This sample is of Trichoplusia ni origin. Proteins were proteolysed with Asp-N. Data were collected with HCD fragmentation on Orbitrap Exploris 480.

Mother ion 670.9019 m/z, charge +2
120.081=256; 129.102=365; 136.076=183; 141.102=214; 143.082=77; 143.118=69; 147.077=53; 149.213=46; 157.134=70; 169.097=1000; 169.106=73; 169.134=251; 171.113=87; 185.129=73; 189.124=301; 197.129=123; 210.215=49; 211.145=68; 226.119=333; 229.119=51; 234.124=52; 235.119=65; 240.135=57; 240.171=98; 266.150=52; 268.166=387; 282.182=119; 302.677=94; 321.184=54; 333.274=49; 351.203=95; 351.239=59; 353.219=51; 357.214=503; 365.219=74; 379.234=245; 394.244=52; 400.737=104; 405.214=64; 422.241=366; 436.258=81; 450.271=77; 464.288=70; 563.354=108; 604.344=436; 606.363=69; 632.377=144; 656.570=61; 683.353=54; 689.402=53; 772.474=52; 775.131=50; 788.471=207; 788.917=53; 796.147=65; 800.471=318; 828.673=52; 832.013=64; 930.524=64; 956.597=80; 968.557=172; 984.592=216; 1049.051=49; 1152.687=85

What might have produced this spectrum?
LAPAPLPQPVPAVA
Est. probability: 0.99

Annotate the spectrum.
m/z 157.134: a2
m/z 171.113: y2-18
m/z 185.129: b2
m/z 189.124: y2
m/z 282.182: b3
m/z 353.219: b4
m/z 357.214: y4
m/z 450.271: b5
m/z 563.354: b6
m/z 788.471: b8
m/z 956.597: a10
m/z 984.592: b10
m/z 1152.687: b12

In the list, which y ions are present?
y2 and y4.